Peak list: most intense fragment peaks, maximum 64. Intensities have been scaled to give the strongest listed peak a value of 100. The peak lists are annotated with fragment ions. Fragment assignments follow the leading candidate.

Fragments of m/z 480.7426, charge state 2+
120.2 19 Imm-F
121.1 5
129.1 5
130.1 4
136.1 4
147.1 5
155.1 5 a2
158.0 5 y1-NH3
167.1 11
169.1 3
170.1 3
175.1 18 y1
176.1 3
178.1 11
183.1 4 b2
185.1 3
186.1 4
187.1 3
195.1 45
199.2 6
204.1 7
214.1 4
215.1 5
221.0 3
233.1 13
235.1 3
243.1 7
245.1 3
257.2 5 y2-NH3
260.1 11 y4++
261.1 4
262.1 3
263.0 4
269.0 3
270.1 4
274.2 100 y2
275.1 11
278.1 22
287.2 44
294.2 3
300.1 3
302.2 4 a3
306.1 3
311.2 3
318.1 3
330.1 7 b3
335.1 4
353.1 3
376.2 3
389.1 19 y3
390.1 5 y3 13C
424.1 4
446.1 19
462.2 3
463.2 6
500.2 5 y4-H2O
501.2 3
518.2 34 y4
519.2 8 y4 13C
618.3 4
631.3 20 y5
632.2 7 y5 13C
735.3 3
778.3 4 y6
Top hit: (-nh3)-QAFLEDVR
ID confidence: 99%
Modified residues: ammonia loss on the N-terminus | Chemical formula: C43H65N11O14 | Mass error: -0.6 ppm | Explained intensity: 46% | Bond coverage: 6 of 7 | Protein match: 6-phosphogluconate dehydrogenase, decarboxylating (Pgd, P85968) | Protein's organism: Rattus norvegicus

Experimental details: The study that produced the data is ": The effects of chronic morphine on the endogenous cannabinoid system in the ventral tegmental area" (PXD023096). The specimen is from Rattus norvegicus. Ventral tegmental area tissue was lysed in RIPA buffer; 100 µg protein was run on SDS-PAGE, each lane cut into 7 slices, in-gel trypsin digested and C18 desalted. NanoLC-ESI-MS/MS in positive mode on an Orbitrap Fusion Lumos; label-free quantification in Progenesis QI. Sample details: strain: Sprague Dawley; material: ventral tegmental area tissue; extract: RIPA lysate, SDS-PAGE in-gel trypsin digest. The spectra were recorded on Orbitrap Fusion Lumos. Fragment masses are of low resolution, good to about 0.5 m/z.